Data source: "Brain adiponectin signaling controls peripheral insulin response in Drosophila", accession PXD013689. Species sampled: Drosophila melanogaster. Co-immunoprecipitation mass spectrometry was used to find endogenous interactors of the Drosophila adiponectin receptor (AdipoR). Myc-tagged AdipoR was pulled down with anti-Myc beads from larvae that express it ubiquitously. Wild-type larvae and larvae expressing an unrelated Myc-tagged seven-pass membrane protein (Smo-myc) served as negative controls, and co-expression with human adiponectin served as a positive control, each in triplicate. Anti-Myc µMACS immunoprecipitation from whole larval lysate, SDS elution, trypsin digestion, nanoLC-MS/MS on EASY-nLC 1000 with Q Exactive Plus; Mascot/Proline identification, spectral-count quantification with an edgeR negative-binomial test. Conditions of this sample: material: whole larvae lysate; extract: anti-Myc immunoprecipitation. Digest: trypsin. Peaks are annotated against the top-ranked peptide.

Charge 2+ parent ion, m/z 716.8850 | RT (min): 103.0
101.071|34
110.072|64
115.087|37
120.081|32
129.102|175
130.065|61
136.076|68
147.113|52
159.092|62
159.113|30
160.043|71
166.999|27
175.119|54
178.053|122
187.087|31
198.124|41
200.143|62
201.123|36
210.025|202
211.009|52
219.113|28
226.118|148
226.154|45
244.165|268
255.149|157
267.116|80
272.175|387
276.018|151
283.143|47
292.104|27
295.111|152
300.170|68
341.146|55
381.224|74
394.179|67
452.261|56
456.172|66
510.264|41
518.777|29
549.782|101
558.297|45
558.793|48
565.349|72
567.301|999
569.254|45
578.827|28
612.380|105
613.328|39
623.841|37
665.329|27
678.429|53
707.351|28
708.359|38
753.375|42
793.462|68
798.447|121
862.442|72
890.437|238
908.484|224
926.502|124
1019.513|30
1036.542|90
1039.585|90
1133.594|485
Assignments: 147.113 y1 +K, 244.165 y2 +P, 381.224 y3 +H, 452.261 y4 +A, 565.349 y5 +L, 678.429 y6 +I, 793.462 y7 +D, 908.484 y8 +D, 1036.542 y9 +Q, 518.777 y9++, 1133.594 y10 +P, 567.301 y10++, 623.841 y11++ +L, 300.170 b2 +WL, 129.102 y1-H2O, 226.154 y2-H2O, 1019.513 y9-NH3, 510.264 y9-NH3++, 558.297 y10-H2O++, 558.793 y10-NH3++, 272.175 a2, 198.124 int PQ-CO, 226.118 int PQ, 341.146 int PQD, 456.172 int PQDD, 569.254 int PQDDI, 101.071 immonium Q, 110.072 immonium H, 159.092 immonium W
Rank 1: WLPQDDILAHPK, probability 99%
Explained intensity: 59% | Bond coverage: 11 of 11 | Source protein: RE03785p (Ugt37D1, Q8SZD9) | Position in protein: 364-375 | Species: Drosophila melanogaster | Order not fixed by the main ion series: none